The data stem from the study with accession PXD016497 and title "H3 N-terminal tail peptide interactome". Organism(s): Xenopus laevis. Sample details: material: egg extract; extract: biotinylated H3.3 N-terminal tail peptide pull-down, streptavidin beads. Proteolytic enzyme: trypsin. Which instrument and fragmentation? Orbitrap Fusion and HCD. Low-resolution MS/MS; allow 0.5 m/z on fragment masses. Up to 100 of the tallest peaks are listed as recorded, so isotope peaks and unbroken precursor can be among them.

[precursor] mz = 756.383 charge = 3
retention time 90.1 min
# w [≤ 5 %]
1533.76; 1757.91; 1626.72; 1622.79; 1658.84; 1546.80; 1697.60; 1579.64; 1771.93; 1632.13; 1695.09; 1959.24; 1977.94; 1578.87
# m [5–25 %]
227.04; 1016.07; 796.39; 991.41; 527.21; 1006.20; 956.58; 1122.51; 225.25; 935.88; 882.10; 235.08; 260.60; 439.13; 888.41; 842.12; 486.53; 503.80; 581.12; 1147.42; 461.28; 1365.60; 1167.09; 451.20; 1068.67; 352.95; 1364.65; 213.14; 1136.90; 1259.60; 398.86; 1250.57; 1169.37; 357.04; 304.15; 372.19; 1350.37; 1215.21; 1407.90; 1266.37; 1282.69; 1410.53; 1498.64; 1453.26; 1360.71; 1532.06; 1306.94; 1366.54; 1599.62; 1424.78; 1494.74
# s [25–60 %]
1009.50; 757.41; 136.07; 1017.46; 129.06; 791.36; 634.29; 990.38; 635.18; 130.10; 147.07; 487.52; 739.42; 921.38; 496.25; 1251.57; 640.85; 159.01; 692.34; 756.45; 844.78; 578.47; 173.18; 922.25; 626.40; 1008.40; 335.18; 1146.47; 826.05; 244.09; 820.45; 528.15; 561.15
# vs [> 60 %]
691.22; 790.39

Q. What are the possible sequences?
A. RFNTDWTSLENLVLQDSTK, very high, 99%

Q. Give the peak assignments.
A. 129.06 -> a(1)+ or y(1)-H2O+ | 147.07 -> y(1)+ | 159.01 -> W immonium | 260.60 -> b(4)++ | 304.15 -> b(2)+ | 335.18 -> y(3)+ | 461.28 -> b(7)++ | 561.15 -> b(9)++ or y(5)-NH3+ | 634.29 -> b(5)+ | 691.22 -> y(6)+ | 692.34 -> y(6)+ M+1 | 739.42 -> b(12)++ | 790.39 -> y(7)+ | 791.36 -> y(7)+ M+1 | 820.45 -> b(6)+ | 921.38 -> b(7)+ | 990.38 -> b(8)-H2O+ | 1008.40 -> b(8)+ | 1017.46 -> y(9)+ | 1146.47 -> y(10)+ | 1147.42 -> y(10)+ M+1 | 1250.57 -> b(10)+ | 1259.60 -> y(11)+ | 1364.65 -> b(11)+

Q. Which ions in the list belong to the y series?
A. y1, y3, y6, y7, y9, y10 and y11.